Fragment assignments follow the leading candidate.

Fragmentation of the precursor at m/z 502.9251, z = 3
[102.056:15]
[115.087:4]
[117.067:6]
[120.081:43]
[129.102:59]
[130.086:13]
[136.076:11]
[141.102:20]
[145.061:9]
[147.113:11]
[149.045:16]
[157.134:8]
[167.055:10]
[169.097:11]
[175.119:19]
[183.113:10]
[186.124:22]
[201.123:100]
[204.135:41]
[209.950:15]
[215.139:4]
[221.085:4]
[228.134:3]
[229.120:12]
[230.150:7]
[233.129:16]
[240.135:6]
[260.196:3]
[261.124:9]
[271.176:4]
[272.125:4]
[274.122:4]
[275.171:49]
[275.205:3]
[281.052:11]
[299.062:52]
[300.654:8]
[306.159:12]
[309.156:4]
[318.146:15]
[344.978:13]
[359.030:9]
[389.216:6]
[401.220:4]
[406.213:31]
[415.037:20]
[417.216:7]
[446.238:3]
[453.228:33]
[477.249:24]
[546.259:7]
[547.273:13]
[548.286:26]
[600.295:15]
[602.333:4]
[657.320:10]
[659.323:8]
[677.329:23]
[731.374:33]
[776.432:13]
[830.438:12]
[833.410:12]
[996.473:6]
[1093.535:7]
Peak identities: 102.056: E immonium; 129.102: y1-18; 130.086: y1-17; 136.076: Y immonium; 147.113: y1; 201.123: a2; 229.120: b2; 272.125: int EAA; 318.146: int PYG; 389.216: int KPY; 406.213: y3; 417.216: y8(2+); 446.238: int GKPY; 477.249: y4; 546.259: int PYGVE; 547.273: y10(2+); 548.286: y5; 657.320: b6-17; 659.323: y6-18; 677.329: y6; 731.374: b7; 830.438: b8; 833.410: y8; 996.473: y9; 1093.535: y10
Sequences that fit:
  DLGKPYGVEAAM(cam)AK (speculative, 35%)
  DLGKPYGVEAAMAK(cam) (speculative, 20%)
The peaks do not settle the modification site.

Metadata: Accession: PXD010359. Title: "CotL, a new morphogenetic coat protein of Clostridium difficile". The sample comes from Clostridioides difficile 630. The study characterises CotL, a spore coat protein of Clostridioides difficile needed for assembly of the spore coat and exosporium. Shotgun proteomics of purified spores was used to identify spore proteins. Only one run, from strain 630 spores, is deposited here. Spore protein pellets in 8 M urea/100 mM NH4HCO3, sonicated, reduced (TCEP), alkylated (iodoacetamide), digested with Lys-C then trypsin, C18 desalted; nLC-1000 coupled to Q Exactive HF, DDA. Experimental condition: strain: 630; material: spores; extract: total spore proteins, urea 8 M. The protease here was trypsin. The fragmentation method was HCD, and the measurements were made on Q Exactive HF.